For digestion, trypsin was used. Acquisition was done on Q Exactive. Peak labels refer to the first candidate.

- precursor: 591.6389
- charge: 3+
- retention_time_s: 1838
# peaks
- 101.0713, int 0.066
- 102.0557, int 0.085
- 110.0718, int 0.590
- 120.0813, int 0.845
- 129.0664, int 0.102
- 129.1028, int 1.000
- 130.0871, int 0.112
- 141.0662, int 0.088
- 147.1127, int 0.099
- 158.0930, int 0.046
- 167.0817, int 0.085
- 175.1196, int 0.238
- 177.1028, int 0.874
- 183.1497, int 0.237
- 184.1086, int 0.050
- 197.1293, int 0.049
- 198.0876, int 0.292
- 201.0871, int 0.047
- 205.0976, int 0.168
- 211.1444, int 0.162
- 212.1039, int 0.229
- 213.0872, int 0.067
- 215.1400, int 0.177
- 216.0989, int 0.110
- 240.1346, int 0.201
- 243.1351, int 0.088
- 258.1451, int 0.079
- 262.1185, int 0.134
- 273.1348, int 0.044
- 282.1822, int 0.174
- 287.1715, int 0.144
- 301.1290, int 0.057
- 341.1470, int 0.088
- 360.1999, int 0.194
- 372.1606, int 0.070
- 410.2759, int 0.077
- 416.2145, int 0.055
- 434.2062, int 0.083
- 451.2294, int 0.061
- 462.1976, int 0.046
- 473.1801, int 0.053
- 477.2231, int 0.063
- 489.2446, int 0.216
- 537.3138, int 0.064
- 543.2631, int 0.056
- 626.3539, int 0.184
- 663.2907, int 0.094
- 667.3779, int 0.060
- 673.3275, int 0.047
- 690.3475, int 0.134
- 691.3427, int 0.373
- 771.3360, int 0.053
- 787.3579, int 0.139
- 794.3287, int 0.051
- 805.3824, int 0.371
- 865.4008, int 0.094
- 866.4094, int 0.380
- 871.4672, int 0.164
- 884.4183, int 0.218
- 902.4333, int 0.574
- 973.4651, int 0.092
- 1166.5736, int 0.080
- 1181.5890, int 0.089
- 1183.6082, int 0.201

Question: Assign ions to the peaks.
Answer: 175.12 y1, 360.20 y3, 489.24 y4, 691.34 y6, 805.38 y7, 902.43 y8, 973.47 y9, 205.10 b2, 262.12 b3, 462.20 b5, 871.47 b9, 1183.61 b12, 158.09 y1-NH3, 673.33 y6-H2O, 884.42 y8-H2O, 1166.57 b12-NH3, 177.10 a2, 434.21 a5, 101.07 internal GA-CO, 129.07 internal GA, 183.15 internal PI-CO, 184.11 internal PN-CO, 198.09 internal NT-H2O, 201.09 internal AE, 211.14 internal PI, 212.10 internal PN, 216.10 internal NT, 240.13 internal EK-H2O, 258.15 internal EK, 282.18 internal PIA, 410.28 internal KPIA, 102.06 imm E, 120.08 imm F

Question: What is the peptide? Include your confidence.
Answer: GFGAEKPIAPNTTEANR
Confidence in the match: 99%